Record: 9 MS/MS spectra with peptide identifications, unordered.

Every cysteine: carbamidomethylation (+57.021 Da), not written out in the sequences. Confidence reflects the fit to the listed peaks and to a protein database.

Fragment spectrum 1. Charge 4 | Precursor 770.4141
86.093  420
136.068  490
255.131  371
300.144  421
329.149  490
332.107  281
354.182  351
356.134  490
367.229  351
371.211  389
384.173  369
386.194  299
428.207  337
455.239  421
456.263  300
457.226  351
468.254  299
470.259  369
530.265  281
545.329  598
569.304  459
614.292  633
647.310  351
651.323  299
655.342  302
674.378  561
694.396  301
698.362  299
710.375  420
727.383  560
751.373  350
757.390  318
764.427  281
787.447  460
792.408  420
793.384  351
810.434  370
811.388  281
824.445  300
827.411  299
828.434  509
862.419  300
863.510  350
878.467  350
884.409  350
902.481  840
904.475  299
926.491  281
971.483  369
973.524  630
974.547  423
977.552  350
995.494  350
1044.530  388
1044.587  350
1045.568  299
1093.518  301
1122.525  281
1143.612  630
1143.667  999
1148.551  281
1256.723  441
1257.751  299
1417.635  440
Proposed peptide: GSVGAGNAITPEEVAAADLVIVAADIEVDLAK (confidence 0.90)
Matched intensity: 27%
Cleavages seen: 10 of 31
Assigned peaks: internal AAAD at 329.149, b5-18 at 354.182, y5 at 545.329, b8 at 614.292, y6 at 674.378, b9 at 727.383, y7 at 787.447, b10-17 at 811.388, b10 at 828.434, y8 at 902.481, y9 at 973.524, y11 at 1143.612, y12 at 1256.723

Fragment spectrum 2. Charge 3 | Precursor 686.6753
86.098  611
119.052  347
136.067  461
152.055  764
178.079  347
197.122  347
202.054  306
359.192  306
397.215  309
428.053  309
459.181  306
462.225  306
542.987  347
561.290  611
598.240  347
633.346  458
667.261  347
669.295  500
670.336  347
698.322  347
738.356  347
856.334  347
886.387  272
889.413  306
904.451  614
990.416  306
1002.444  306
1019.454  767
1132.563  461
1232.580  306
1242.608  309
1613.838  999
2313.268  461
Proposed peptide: ASYSGFTLVLDSQQVEEGK (confidence 0.90)
Matched intensity: 27%
Cleavages seen: 5 of 18
Assigned peaks: immonium L/I at 86.098, y4 at 462.225, y5 at 561.290, y8 at 904.451, y9-17 at 1002.444, y9 at 1019.454, y10 at 1132.563

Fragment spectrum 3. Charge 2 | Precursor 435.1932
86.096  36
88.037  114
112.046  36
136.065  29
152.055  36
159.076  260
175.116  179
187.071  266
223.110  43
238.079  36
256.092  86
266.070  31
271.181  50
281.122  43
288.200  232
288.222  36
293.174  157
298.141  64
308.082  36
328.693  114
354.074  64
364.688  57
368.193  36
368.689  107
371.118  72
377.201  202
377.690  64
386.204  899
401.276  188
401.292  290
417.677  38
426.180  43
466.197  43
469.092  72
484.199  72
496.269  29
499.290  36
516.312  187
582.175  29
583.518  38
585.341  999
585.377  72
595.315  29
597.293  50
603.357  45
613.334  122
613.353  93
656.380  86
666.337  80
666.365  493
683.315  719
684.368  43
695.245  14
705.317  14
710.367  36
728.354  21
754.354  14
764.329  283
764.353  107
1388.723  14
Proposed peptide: DAS[Phospho]DLLR (confidence 0.99)
Matched intensity: 64%
Cleavages seen: 6 of 6
Assigned peaks: immonium L/I at 86.096, a2 at 159.076, y1 at 175.116, b2 at 187.071, b3-98 at 256.092, y2-17 at 271.181, y2 at 288.200, y5-98^2 at 293.174, y6-98^2 at 328.693, b3 at 354.074, b4-98 at 371.118, parent-98^2 at 386.204, y3 at 401.292, parent-18^2 at 426.180, b4 at 469.092, b5-98 at 484.199, y4-17 at 499.290, y4 at 516.312, b5 at 582.175, y5-98 at 585.341, b6-98 at 597.293, y6-98 at 656.380, y5 at 683.315, y6 at 754.354

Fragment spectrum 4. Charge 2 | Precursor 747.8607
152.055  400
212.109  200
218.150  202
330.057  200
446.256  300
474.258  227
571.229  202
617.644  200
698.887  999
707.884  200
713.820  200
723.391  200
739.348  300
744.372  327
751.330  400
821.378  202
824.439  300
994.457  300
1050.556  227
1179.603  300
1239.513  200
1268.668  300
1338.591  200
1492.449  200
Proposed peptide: RVSQASDSYYYR (confidence 0.90)
Matched intensity: 25%
Cleavages seen: 4 of 11
Assigned peaks: parent-17^2 at 739.348, b7 at 744.372, y5 at 751.330, b9 at 994.457, y10 at 1239.513, y11 at 1338.591

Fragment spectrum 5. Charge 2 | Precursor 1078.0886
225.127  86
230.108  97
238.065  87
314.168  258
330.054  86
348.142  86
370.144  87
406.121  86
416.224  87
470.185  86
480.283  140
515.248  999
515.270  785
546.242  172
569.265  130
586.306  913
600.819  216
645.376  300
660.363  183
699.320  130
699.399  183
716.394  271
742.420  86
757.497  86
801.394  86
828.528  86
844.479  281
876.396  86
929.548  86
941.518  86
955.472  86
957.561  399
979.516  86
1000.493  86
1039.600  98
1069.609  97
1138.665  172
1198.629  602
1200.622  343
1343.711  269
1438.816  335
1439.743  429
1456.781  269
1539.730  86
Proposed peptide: EAIFALAQIEQELIAPENR (confidence 0.90)
Matched intensity: 34%
Cleavages seen: 7 of 18
Assigned peaks: b3 at 314.168, y4 at 515.248, y5-17 at 569.265, b7 at 716.394, y8 at 941.518, y10 at 1198.629, b12 at 1343.711, y12 at 1439.743, b13 at 1456.781

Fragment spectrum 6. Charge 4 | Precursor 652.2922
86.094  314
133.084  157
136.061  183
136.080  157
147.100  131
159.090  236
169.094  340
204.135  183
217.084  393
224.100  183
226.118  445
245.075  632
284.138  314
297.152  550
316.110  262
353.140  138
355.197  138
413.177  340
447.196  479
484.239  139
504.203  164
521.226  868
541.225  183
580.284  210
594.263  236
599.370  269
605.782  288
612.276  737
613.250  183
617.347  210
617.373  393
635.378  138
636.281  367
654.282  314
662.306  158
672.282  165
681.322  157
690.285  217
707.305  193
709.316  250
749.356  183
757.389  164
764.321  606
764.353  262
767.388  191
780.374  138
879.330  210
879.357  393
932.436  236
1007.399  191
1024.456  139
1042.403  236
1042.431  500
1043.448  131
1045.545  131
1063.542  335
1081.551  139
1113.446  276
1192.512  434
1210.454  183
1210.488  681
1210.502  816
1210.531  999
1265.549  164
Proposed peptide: DEAPQAPWEGTTIPAYDGWSDDGK (confidence 0.99)
Matched intensity: 41%
Cleavages seen: 14 of 23
Assigned peaks: immonium L/I at 86.094, immonium W at 159.090, y2 at 204.135, a2 at 217.084, b2 at 245.075, b3 at 316.110, y5-17 at 504.203, y5 at 521.226, b5 at 541.225, internal PQAPW at 580.284, b6-18 at 594.263, y12^2 at 662.306, a7 at 681.322, y6-17 at 690.285, y6 at 707.305, b7 at 709.316, y7 at 764.321, y8 at 879.357, b9-17 at 1007.399, b9 at 1024.456, y9 at 1042.403, y10 at 1113.446, y11-18 at 1192.512, y11 at 1210.502, b12-18 at 1265.549

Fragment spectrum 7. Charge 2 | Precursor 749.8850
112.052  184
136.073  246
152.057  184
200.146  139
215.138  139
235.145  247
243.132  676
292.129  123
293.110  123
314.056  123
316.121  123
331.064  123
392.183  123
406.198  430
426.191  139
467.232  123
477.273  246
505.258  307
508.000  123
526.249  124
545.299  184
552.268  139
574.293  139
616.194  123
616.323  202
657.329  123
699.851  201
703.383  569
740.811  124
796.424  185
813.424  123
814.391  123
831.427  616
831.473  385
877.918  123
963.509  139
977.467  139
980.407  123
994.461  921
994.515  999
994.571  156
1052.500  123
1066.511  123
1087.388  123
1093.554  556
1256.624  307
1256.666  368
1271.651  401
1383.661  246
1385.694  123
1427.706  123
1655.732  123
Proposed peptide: IEYVYQSAEQLR (confidence 0.99)
Matched intensity: 37%
Cleavages seen: 7 of 11
Assigned peaks: immonium Y at 136.073, a2 at 215.138, b2 at 243.132, internal EYV at 392.183, b3 at 406.198, b4 at 505.258, y4 at 545.299, y6 at 703.383, y7-18 at 813.424, y7-17 at 814.391, y7 at 831.427, y8-17 at 977.467, y9 at 1093.554, y10 at 1256.624, y11 at 1385.694

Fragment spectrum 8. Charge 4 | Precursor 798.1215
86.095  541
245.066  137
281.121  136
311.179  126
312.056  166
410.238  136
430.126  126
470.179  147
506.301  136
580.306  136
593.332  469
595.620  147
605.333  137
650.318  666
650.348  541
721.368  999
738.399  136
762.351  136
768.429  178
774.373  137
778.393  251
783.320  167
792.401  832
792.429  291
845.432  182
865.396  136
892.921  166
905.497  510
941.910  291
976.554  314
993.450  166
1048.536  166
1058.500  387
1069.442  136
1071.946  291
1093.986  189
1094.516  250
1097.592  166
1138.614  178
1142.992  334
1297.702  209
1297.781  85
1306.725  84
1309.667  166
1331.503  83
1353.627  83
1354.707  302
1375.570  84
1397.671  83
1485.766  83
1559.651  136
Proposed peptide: TRYPHIDTLSLGMS[Phospho]DDMEAAIAAGSTMVR (confidence 0.90)
Matched intensity: 52%
Cleavages seen: 11 of 28
Assigned peaks: immonium L/I at 86.095, y12-17^2 at 580.306, y6 at 650.318, y7 at 721.368, b6 at 768.429, y8 at 792.401, b16-98^2 at 892.921, y9 at 905.497, b16^2 at 941.910, b19-98^2 at 1058.500, b18^2 at 1071.946, b20-98^2 at 1093.986, b9 at 1097.592, b20^2 at 1142.992, b11 at 1297.702, b12 at 1354.707, b13 at 1485.766

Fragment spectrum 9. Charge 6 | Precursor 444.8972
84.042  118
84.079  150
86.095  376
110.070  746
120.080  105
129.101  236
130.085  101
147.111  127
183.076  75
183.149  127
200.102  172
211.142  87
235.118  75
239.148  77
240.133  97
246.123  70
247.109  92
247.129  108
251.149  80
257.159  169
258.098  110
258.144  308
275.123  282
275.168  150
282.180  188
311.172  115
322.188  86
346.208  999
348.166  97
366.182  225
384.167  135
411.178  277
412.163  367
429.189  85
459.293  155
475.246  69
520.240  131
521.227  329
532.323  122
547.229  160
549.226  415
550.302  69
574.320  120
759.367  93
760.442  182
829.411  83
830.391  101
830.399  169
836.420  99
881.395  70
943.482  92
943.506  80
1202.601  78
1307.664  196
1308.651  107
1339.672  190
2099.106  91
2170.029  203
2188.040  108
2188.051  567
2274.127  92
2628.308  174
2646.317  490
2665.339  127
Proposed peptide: QYHHPLAIHLDHHTKFDDIAQK (confidence 0.90)
Matched intensity: 68%
Cleavages seen: 10 of 21
Assigned peaks: immonium K-17 at 84.079, immonium L/I at 86.095, immonium H at 110.070, immonium F at 120.080, y1-18 at 129.101, y1-17 at 130.085, y1 at 147.111, internal PL-28 at 183.149, internal AQ at 200.102, internal PL at 211.142, internal HP at 235.118, internal HH-28 at 247.129, internal IH at 251.149, y2-18 at 257.159, y2-17 at 258.144, internal HH at 275.123, y2 at 275.168, internal PLA at 282.180, internal AIH at 322.188, y3 at 346.208, b3-18 at 411.178, b3-17 at 412.163, b3 at 429.189, y4 at 459.293, internal PLAIH at 532.323, b4-17 at 549.226, y5 at 574.320, b6-17 at 759.367, b7-18 at 829.411, b7-17 at 830.391, y7 at 836.420, b8-17 at 943.482, y10 at 1202.601, b11-18 at 1307.664, b11-17 at 1308.651, y11 at 1339.672, y18 at 2099.106, b18-18 at 2188.051

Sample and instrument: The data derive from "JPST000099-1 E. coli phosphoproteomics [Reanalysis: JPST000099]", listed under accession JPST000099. The sample derives from Escherichia coli. Digest: trypsin. The mass spectrometer used for acquisition was TripleTOF 5600.